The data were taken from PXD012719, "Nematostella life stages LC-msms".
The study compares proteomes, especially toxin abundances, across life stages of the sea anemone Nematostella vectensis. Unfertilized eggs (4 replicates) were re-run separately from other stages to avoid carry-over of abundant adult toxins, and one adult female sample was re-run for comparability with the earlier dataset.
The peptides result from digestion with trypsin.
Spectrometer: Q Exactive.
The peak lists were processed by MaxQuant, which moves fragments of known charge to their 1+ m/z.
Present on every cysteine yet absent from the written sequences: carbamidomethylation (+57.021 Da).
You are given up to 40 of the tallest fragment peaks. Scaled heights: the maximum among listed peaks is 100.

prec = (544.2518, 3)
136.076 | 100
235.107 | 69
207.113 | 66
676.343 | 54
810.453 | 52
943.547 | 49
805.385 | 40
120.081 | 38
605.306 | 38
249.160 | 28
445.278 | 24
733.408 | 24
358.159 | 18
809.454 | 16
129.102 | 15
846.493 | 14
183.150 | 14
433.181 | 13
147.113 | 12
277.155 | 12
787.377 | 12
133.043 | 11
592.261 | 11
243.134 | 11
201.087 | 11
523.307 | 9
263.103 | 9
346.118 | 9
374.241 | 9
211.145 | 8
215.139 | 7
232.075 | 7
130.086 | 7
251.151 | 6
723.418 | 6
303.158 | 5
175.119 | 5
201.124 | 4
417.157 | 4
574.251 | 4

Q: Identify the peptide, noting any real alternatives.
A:
#1 SFLEDYAEACANLK (0.99)

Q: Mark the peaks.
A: Y immonium (136.076), b2 (235.107), a2 (207.113), y6 (676.343), y7 (805.385), F immonium (120.081), y5 (605.306), y4 (445.278), int LED (358.159), y1-H2O (129.102), y1 (147.113), y7-H2O (787.377), C(cam) immonium (133.043), b5 (592.261), int LE (243.134), int AE (201.087), int CAN (346.118), y3 (374.241), int LE-CO (215.139), int AC (232.075), y1-NH3 (130.086), y5 2+ (303.158), int ACAN (417.157), b5-H2O (574.251)

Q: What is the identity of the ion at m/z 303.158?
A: Identity of m/z 303.158: y5 2+ - the last 5 residues (CANLK), charge 2+.

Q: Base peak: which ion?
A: Peak at m/z 136.076, assigned Y immonium: the immonium ion of tyrosine.

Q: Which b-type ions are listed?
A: b2 and b5.

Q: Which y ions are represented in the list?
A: y1, y3, y4, y5, y6 and y7.